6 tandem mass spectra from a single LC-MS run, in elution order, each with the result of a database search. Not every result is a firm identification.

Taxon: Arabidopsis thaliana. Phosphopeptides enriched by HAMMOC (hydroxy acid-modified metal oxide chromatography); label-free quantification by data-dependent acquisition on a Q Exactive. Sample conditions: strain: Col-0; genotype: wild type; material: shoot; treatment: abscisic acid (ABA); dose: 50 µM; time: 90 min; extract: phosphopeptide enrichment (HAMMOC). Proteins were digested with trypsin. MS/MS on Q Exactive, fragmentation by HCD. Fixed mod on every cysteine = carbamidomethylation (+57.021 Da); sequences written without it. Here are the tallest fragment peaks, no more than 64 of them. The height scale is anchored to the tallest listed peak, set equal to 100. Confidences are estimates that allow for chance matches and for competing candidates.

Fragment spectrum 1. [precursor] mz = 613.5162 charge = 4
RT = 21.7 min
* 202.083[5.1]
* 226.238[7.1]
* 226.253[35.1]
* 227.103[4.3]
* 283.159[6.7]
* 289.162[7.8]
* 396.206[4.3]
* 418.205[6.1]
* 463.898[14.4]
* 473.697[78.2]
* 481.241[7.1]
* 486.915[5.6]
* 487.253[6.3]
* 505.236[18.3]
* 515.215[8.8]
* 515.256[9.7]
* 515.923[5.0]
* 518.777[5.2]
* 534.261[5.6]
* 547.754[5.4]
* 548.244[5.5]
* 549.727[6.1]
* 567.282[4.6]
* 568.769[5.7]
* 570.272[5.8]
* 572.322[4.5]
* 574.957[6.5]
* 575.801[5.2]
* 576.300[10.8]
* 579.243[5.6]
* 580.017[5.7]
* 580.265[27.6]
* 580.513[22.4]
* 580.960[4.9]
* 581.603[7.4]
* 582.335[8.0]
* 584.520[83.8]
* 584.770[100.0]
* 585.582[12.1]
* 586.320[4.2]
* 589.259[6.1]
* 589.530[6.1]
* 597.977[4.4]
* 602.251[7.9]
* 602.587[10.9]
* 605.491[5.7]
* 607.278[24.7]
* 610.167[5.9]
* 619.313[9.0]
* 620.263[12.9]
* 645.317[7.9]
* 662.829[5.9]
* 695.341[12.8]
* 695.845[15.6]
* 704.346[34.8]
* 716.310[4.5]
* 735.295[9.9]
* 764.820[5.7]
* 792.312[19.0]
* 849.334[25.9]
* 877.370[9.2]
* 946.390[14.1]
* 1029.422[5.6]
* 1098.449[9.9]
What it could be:
#1 KKNPNPEEVNSST[Phospho]PGGDDSENR, 98%
Cleavages seen: 13 of 21 | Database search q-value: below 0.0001
Peak annotations: y9++ = 473.697, b13-H3PO4++ = 704.346, y8+ = 849.334, y7+ = 792.312, y4+ = 505.236, y9+ = 946.390, y5+ = 620.263, y6+ = 735.295, b11++ = 619.313, y10-H3PO4++ = 515.215, b5+ = 582.335, y5-H2O+ = 602.251, y2+ = 289.162, b5-NH3++ = 283.159, y3+ = 418.205, b12++ = 662.829, y10-H3PO4+ = 1029.422, b9++ = 518.777, b10++ = 575.801, b10-NH3++ = 567.282, b7-NH3++ = 396.206

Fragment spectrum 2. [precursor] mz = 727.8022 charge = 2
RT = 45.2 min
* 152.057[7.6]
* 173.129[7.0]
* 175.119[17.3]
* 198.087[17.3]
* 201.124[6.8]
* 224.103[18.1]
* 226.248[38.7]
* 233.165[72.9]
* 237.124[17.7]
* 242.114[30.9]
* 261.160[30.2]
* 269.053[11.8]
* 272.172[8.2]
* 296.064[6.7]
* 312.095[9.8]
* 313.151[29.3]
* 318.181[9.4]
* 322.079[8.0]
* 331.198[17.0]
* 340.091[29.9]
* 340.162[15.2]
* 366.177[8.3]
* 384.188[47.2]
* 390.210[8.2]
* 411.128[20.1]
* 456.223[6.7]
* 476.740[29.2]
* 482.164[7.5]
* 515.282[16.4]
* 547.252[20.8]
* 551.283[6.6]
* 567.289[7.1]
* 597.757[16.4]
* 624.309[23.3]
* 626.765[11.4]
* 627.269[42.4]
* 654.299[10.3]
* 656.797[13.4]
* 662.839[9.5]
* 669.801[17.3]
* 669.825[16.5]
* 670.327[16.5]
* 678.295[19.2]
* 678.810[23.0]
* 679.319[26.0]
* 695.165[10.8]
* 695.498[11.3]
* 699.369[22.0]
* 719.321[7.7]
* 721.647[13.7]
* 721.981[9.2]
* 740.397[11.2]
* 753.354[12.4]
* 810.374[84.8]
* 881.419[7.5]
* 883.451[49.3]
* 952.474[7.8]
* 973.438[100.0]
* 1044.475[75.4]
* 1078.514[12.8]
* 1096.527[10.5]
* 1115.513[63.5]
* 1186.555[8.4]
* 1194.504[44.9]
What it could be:
#1 S[Phospho]TAAAYGESFSQR, 80%
#2 ST[Phospho]AAAYGESFSQR, 20%
These differ only in where the modification sits.
Peak annotations (first sequence): y8+ = 973.438, y7+ = 810.374, y9+ = 1044.475, y10+ = 1115.513, b5-H3PO4+ = 384.188, b3-H3PO4+ = 242.114, b3+ = 340.091, b4-H3PO4+ = 313.151, y5+ = 624.309, precursor-H3PO4++ = 678.810, b6-H3PO4+ = 547.252, b4+ = 411.128, y1+ = 175.119, y6+ = 753.354, b2+ = 269.053, a3+ = 312.095, y11+ = 1186.555, y3+ = 390.210, b3-H2O+ = 322.079, b5+ = 482.164

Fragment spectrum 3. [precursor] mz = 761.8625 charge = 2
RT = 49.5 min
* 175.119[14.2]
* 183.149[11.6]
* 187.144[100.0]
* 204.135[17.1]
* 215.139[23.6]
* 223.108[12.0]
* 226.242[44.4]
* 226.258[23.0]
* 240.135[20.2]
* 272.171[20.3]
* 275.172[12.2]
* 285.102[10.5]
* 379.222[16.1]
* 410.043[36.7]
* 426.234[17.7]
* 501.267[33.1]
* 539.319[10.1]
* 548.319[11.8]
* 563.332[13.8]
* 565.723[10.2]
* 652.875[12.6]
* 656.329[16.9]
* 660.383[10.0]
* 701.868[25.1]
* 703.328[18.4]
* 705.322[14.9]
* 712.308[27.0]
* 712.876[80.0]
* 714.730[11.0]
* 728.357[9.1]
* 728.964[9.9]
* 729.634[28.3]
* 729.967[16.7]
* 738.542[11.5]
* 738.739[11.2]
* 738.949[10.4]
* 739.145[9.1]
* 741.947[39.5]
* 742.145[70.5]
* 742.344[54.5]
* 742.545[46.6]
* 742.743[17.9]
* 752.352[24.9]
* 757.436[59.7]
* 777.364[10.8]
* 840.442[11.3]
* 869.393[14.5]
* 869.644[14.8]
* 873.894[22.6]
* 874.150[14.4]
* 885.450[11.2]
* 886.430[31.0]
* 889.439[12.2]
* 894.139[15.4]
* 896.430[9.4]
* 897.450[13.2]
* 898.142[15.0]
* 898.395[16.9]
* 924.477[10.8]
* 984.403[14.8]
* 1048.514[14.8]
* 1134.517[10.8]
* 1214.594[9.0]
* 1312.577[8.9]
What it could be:
#1 LPSQLSASAS[Phospho]PEAGK, 40%
#2 LPSQLSAS[Phospho]ASPEAGK, 40%
#3 LPSQLS[Phospho]ASASPEAGK, 20%
These differ only in where the modification sits.
Peak annotations (first sequence): precursor-H3PO4++ = 712.876, y5+ = 501.267, y10-H3PO4+ = 886.430, b4+ = 426.234, y2+ = 204.135, y14-H3PO4++ = 656.329, y14++ = 705.322, y10+ = 984.403, y3+ = 275.172, a2+ = 183.149, b10-H3PO4+ = 924.477, b5+ = 539.319, y8-H3PO4+ = 728.357, y13-H3PO4+ = 1214.594, y13+ = 1312.577

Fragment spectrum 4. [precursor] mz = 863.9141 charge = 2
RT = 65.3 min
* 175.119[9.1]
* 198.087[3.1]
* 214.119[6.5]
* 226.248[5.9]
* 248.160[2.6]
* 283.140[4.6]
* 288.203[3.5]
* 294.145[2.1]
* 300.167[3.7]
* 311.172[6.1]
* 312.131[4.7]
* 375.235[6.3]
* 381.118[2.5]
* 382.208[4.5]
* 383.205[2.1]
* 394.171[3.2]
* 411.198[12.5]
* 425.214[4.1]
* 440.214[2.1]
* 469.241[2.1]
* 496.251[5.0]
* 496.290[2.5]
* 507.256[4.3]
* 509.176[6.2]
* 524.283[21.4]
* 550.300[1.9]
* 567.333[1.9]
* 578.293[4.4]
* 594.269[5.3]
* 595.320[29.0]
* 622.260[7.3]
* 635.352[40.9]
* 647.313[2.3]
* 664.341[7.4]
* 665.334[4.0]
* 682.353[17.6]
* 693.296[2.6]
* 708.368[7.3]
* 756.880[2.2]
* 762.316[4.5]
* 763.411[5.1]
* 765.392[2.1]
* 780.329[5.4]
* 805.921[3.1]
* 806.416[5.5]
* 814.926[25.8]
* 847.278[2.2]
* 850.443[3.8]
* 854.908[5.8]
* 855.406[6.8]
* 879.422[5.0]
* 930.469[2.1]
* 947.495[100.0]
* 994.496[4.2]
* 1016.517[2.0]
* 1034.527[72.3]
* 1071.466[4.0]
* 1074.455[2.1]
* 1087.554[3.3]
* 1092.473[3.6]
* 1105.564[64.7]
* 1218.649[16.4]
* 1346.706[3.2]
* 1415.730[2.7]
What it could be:
#1 VNS[Phospho]QLASPSQPYSLR, 99%
Cleavages seen: 12 of 14 | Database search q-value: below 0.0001
Peak annotations: y8+ = 947.495, y9+ = 1034.527, y10+ = 1105.564, y5+ = 635.352, b6-H3PO4+ = 595.320, precursor-H3PO4++ = 814.926, b5-H3PO4+ = 524.283, b7-H3PO4+ = 682.353, y11+ = 1218.649, b4-H3PO4+ = 411.198, y1+ = 175.119, b5+ = 622.260, y13-H3PO4++ = 708.368, precursor-NH3++ = 855.406, b2+ = 214.119, y3+ = 375.235, b4+ = 509.176, precursor-H2O++ = 854.908, b7+ = 780.329, a5+ = 594.269, y6+ = 763.411, b3-H3PO4+ = 283.140, b7-H2O+ = 762.316, b10-H3PO4+ = 994.496, y7+ = 850.443, b10+ = 1092.473, y2+ = 288.203, y10-H2O+ = 1087.554, y12+ = 1346.706, y13-H3PO4+ = 1415.730, b6+ = 693.296, b3+ = 381.118, b10-H2O+ = 1074.455, y8-NH3+ = 930.469, y14-H3PO4++ = 765.392, y9-H2O+ = 1016.517

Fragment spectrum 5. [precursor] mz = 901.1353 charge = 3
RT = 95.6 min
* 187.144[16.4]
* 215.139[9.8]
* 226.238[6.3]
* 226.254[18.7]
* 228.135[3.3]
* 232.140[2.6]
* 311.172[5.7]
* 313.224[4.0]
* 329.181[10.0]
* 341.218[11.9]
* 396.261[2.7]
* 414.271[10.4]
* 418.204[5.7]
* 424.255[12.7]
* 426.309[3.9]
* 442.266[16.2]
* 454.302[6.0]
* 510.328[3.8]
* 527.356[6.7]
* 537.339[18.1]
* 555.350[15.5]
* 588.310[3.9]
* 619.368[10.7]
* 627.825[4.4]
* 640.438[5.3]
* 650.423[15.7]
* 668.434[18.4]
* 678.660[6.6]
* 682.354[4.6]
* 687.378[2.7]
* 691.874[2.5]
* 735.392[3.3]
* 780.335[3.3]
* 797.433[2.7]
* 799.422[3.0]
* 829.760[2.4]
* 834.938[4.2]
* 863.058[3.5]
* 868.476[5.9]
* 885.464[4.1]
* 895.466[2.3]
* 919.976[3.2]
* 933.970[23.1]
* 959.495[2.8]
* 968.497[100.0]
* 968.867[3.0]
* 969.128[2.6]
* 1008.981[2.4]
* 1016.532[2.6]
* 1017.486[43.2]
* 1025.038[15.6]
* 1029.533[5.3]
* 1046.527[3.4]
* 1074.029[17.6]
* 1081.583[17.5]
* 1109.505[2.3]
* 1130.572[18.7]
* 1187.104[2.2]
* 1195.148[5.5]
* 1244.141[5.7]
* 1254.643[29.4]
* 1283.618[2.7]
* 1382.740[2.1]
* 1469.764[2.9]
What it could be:
#1 TLGGILLPS[Phospho]TAQSKPQGGEVVAVGEGR, 95%
#2 TLGGILLPST[Phospho]AQSKPQGGEVVAVGEGR, 5%
These differ only in where the modification sits.
Cleavages seen: 16 of 26 | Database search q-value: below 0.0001 | Protein's organism: Arabidopsis thaliana
Peak annotations (first sequence): y20-H3PO4++ = 968.497, y20++ = 1017.486, y13+ = 1254.643, y22++ = 1130.572, b7+ = 668.434, b6-H2O+ = 537.339, y21++ = 1074.029, y22-H3PO4++ = 1081.583, a2+ = 187.144, b5+ = 442.266, b7-H2O+ = 650.423, y21-H3PO4++ = 1025.038, b6+ = 555.350, b5-H2O+ = 424.255, internal LGGI = 341.218, a5+ = 414.271, b4+ = 329.181, b2+ = 215.139, a6+ = 527.356, precursor-H3PO4+++ = 868.476, b4-H2O+ = 311.172, y4+ = 418.204, y25++ = 1244.141, y25-H3PO4++ = 1195.148, a7+ = 640.438, y11+ = 1029.533, y13++ = 627.825, y17++ = 834.938, y18++ = 885.464, y6+ = 588.310, y15++ = 735.392, internal LGG = 228.135, y19-H3PO4++ = 919.976, y16++ = 799.422, y15+ = 1469.764, y7+ = 687.378, y2+ = 232.140, y14++ = 691.874, y20-NH3++ = 1008.981, y25+++ = 829.760, precursor-NH3+++ = 895.466, y23++ = 1187.104, y14+ = 1382.740

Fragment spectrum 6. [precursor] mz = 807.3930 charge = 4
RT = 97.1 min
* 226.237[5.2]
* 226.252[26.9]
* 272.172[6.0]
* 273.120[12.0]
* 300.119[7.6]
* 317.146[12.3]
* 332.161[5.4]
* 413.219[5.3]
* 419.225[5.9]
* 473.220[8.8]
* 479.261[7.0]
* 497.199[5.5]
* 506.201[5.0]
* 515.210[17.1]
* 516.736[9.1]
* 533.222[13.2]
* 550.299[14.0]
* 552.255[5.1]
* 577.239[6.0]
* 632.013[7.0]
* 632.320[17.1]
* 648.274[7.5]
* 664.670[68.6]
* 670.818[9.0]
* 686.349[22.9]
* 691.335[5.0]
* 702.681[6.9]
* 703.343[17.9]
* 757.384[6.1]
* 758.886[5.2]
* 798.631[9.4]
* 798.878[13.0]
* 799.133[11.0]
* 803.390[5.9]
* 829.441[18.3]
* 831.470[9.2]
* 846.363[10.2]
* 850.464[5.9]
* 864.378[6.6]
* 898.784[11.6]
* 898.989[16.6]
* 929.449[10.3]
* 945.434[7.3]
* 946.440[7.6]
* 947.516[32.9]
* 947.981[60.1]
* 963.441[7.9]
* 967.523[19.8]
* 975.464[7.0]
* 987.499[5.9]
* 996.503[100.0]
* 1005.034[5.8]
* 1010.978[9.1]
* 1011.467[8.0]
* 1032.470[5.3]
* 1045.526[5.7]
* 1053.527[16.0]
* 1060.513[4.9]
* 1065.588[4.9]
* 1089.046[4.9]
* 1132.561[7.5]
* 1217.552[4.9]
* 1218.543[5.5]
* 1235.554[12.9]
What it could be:
#1 SQTSEPFSVSANPPPVVQQHLS[Phospho]PEALSGQK, 90%
Cleavages seen: 10 of 29 | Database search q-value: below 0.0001
Peak annotations: y18++ = 996.503, y18+++ = 664.670, y17++ = 947.981, y18-H3PO4++ = 947.516, y8+ = 829.441, b5-H2O+ = 515.210, y17+++ = 632.320, y17-H3PO4++ = 898.989, y19++ = 1053.527, b5+ = 533.222, b12+ = 1235.554, b3+ = 317.146, internal SAN = 273.120, y25+++ = 898.784, b8-H2O+ = 846.363, b9+ = 963.441, b9-H2O+ M+1 = 946.440, b3-NH3+ = 300.119, y21++ = 1132.561, b9-H2O+ = 945.434, y19+++ = 702.681, b8+ = 864.378, y16-H3PO4++ = 850.464, y4+ = 419.225, y18-H2O++ = 987.499, b12-NH3+ = 1218.543, internal PFS = 332.161, b10-H2O+ = 1032.470, b12-H2O+ = 1217.552, y20++ = 1089.046